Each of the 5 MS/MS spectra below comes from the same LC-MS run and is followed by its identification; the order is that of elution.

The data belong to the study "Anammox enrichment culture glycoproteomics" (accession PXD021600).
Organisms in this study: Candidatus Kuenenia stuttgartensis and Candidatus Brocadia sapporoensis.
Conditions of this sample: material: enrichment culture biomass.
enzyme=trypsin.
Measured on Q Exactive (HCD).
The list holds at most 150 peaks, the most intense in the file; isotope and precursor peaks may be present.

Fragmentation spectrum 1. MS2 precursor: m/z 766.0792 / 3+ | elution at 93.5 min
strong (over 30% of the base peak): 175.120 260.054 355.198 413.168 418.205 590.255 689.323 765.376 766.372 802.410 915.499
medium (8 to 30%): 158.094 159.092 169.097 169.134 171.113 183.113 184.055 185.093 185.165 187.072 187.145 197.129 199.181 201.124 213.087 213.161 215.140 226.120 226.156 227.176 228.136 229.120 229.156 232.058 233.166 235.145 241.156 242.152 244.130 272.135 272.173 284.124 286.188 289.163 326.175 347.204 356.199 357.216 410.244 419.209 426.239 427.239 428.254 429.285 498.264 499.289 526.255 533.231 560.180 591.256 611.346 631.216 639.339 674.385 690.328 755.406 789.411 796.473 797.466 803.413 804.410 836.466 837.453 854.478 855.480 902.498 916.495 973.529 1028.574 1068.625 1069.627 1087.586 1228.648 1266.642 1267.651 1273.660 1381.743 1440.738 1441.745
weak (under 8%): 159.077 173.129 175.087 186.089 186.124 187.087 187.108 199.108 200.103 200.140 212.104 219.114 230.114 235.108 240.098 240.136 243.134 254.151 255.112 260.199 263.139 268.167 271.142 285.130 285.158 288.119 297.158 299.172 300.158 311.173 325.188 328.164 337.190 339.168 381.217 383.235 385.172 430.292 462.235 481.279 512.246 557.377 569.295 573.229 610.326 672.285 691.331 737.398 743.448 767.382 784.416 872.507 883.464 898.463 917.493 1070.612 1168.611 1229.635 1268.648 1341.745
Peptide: GSVLAAQQVPDAEIILVGDENR as its M+2 isotope [secure]
Annotation: 158.09: y1-NH3, 159.08: int. DA-CO, 169.10: int. SV-H2O, 169.13: int. VP-CO, 175.12: y1, 185.09: int. PD-CO, 185.17: int. VL-CO, 187.07: int. DA, 187.11: int. SV, 197.13: int. VP, 199.18: int. II-CO, 200.10: int. AQ, 200.14: int. QV-CO, 213.09: int. PD, 213.16: int. VL, 215.14: int. EI-CO, 226.12: b3-H2O, 227.18: int. II, 228.14: int. QV, 243.13: int. EI, 244.13: b3, 271.14: int. AAQ, 272.14: y2-NH3, 284.12: int. PDA, 285.13: int. PDA iso1, 289.16: y2, 325.19: int. QVP, 328.16: int. AQQ, 357.22: b4, 410.24: b5-H2O, 413.17: int. PDAE, 418.21: y3, 419.21: y3 iso1, 428.25: b5, 481.28: b6-H2O, 499.29: b6, 526.26: int. PDAEI, 533.23: y4, 573.23: y5-NH3, 590.26: y5, 591.26: y5 iso1, 610.33: b7-NH3, 639.34: int. PDAEII, 689.32: y6, 690.33: y6 iso1, 691.33: y6 iso2, 737.40: b8-H2O, 755.41: b8, 802.41: y7, 803.41: y7 iso1, 804.41: y7 iso2, 836.47: b9-H2O, 837.45: b9-NH3, 854.48: b9, 855.48: b9 iso1, 898.46: y16²⁺, 915.50: y8, 916.50: y8 iso1, 917.49: y8 iso2, 1028.57: y9, 1228.65: y11, 1266.64: b13, 1267.65: b13 iso1, 1268.65: b13 iso2, 1440.74: y13, 1441.75: y13 iso1

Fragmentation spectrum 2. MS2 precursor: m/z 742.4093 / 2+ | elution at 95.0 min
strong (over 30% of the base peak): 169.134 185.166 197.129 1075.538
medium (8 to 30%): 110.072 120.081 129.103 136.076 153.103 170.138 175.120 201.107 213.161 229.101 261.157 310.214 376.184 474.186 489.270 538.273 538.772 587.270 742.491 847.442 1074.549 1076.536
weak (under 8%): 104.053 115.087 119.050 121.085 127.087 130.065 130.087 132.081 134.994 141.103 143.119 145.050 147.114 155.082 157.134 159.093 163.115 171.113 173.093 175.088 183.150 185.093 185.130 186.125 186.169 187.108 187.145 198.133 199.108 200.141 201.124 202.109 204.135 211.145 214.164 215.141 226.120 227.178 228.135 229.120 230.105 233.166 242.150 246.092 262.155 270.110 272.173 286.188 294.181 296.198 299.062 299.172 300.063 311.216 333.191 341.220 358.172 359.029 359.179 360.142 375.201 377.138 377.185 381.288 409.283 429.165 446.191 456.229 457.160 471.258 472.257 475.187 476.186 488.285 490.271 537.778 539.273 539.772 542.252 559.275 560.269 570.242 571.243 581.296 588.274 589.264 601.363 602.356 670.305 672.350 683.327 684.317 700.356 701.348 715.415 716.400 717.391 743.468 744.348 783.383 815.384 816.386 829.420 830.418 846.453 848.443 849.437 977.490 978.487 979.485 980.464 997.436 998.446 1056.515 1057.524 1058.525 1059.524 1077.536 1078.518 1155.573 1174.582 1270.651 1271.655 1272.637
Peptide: VLPVPMMNILN(+0.98)GGK [probable]
Annotation: 104.05: imm M, 129.10: y1-H2O, 130.09: y1-NH3, 147.11: y1, 185.17: a2, 186.13: y2-H2O, 186.17: a2 iso1, 187.11: y2-NH3, 204.14: y2, 213.16: b2, 214.16: b2 iso1, 261.16: y3, 294.18: int. PVP, 310.21: b3, 311.22: b3 iso1, 341.22: int. NIL, 358.17: y4-H2O, 359.18: int. MNI, 360.14: int. PMM, 376.18: y4, 377.19: y4 iso1, 381.29: a4, 409.28: b4, 474.19: int. PMMN, 475.19: int. PMMN iso1, 476.19: int. PMMN iso2, 489.27: y5, 490.27: y5 iso1, 538.27: y10²⁺, 538.77: y10²⁺ iso1, 539.27: y10²⁺ iso2, 539.77: y10²⁺ iso3, 587.27: int. PMMNI, 588.27: int. PMMNI iso1, 602.36: y6, 670.31: int. PVPMMN, 700.36: int. PMMNIL, 716.40: y7, 830.42: y8-NH3, 847.44: y8, 848.44: y8 iso1, 978.49: y9, 979.49: y9 iso1, 1075.54: y10, 1076.54: y10 iso1, 1077.54: y10 iso2, 1271.66: y12

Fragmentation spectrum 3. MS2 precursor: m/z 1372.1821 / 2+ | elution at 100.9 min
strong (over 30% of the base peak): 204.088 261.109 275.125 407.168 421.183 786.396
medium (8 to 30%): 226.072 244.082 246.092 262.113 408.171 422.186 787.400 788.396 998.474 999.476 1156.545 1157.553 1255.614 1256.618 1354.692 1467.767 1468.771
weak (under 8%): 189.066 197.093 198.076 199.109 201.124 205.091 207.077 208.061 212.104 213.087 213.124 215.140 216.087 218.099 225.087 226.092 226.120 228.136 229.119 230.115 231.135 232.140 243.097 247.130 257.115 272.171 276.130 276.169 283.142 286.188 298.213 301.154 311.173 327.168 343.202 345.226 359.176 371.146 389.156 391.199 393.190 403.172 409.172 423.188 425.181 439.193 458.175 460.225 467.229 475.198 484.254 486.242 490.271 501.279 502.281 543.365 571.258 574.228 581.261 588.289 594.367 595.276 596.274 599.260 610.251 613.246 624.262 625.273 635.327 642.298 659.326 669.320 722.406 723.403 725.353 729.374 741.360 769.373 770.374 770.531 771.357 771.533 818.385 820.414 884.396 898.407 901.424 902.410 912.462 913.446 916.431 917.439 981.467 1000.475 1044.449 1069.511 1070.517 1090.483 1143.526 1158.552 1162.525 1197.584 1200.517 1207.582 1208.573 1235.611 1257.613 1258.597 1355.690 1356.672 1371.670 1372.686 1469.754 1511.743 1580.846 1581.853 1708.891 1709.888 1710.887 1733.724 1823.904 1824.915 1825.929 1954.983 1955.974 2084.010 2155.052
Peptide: NMITGAAQMDGAILVVSAPDGPMPQTR as its M+2 isotope [probable] / NMITGAAQ(+0.98)MDGAILVVSAPDGPMPQTR as its M+1 isotope [outside chance]
Annotation, assuming the first: 212.10: int. TGA-H2O, 218.10: a2, 230.12: int. TGA, 246.09: b2, 276.17: y2, 298.21: int. AIL, 301.15: int. TGAA, 327.17: int. PQT, 343.20: int. ITGA, 359.18: b3, 460.23: b4, 484.25: y4-NH3, 501.28: y4, 502.28: y4 iso1, 571.26: b6-NH3, 588.29: b6, 642.30: b7-NH3, 659.33: b7, 729.37: y6, 769.37: b8-H2O, 770.37: b8-H2O iso1, 786.40: y7, 787.40: y7 iso1, 788.40: y7 iso2, 884.40: y8-NH3, 901.42: y8, 912.46: y18²⁺, 998.47: y9, 999.48: y9 iso1, 1000.48: y9 iso2, 1069.51: y10, 1070.52: y10 iso1, 1090.48: b11, 1156.55: y11, 1157.55: y11 iso1, 1158.55: y11 iso2, 1255.61: y12, 1256.62: y12 iso1, 1257.61: y12 iso2, 1354.69: y13, 1355.69: y13 iso1, 1467.77: y14, 1468.77: y14 iso1, 1580.85: y15, 1581.85: y15 iso1, 1708.89: y17, 1709.89: y17 iso1, 1710.89: y17 iso2, 1954.98: y19, 1955.97: b20

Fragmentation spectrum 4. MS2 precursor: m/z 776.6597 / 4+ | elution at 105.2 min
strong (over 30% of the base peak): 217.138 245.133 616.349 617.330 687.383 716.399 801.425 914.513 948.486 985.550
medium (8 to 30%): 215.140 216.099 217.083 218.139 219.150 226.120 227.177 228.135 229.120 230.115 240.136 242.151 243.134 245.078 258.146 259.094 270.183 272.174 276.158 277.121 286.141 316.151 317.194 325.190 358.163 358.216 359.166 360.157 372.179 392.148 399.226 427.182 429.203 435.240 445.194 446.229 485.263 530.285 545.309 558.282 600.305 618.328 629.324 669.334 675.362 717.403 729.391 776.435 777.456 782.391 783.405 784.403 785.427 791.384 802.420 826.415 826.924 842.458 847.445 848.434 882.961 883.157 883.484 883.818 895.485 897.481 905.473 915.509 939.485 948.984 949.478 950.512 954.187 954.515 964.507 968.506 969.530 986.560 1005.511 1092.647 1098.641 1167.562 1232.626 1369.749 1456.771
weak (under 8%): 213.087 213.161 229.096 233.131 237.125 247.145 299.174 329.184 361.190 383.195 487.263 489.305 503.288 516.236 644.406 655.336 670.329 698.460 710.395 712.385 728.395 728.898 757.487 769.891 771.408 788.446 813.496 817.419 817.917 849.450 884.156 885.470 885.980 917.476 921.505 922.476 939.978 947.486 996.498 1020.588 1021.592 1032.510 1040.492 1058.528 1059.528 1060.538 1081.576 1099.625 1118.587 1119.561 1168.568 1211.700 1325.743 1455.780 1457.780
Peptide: MLLEEILKSEEEH(+15.99)LSNLQTMVNNIEK as its M+3 isotope [probable]
Annotation: 217.14: a2, 218.14: a2 iso1, 245.13: b2, 258.15: y2-H2O, 276.16: y2, 358.22: b3, 372.18: int. LEE, 485.26: int. LLEE, 487.26: b4, 503.29: y4, 600.31: y5-NH3, 617.33: y5, 618.33: y5 iso1, 716.40: y6, 717.40: y6 iso1, 729.39: b6, 771.41: precursor-H2O⁴⁺, 847.45: y7, 947.49: b16-H2O²⁺, 948.49: y8, 1058.53: y9-H2O, 1059.53: y9-NH3, 1060.54: y9-NH3 iso1

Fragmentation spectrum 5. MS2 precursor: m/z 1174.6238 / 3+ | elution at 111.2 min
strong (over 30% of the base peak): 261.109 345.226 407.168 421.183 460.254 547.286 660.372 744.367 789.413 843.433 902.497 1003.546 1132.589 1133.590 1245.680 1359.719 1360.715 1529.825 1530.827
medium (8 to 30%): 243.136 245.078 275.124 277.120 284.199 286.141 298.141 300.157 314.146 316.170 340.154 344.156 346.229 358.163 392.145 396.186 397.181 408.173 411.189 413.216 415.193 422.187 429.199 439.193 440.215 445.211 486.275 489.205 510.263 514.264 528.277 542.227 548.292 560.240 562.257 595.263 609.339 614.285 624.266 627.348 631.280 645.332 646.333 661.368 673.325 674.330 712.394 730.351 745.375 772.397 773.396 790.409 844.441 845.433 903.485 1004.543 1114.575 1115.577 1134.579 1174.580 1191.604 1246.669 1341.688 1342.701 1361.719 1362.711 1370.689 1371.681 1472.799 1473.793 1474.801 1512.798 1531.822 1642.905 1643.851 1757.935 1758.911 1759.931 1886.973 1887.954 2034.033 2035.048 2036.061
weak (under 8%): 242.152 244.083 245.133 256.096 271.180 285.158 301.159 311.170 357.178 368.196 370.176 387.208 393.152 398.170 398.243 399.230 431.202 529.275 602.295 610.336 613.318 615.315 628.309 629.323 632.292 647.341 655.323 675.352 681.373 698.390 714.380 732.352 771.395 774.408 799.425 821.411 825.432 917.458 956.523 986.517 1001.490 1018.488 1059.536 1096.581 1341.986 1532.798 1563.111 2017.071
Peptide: AM(+15.99)LEDIAVLTGGQAVFEDLGINLETLELSDLGR as its M+3 isotope [probable]
Annotation: 243.14: int. LE, 245.08: int. ED, 277.12: int. FE, 284.20: int. IAV, 285.16: int. GIN, 286.14: int. DLG, 300.16: int. DIA, 301.16: int. DIA iso1, 314.15: int. GGQA, 340.15: int. LED-H2O, 344.16: int. TGGQ, 345.23: y3, 346.23: y3 iso1, 357.18: int. NLE, 358.16: int. LED, 392.15: int. FED, 398.24: int. LGIN, 429.20: int. EDIA, 460.25: y4, 547.29: y5, 548.29: y5 iso1, 660.37: y6, 789.41: y7, 902.50: y8, 986.52: y9-NH3, 1003.55: y9, 1004.54: y9 iso1, 1114.58: y10-H2O, 1115.58: y10-H2O iso1, 1132.59: y10, 1133.59: y10 iso1, 1245.68: y11, 1342.70: y12-NH3, 1359.72: y12, 1360.72: y12 iso1, 1361.72: y12 iso2, 1362.71: y12 iso3, 1472.80: y13, 1473.79: y13 iso1, 1474.80: y13 iso2, 1512.80: y14-NH3, 1529.83: y14, 1530.83: y14 iso1, 1531.82: y14 iso2, 1642.91: y15, 1757.94: y16, 1886.97: y17, 2034.03: y18, 2035.05: y18 iso1, 2036.06: y18 iso2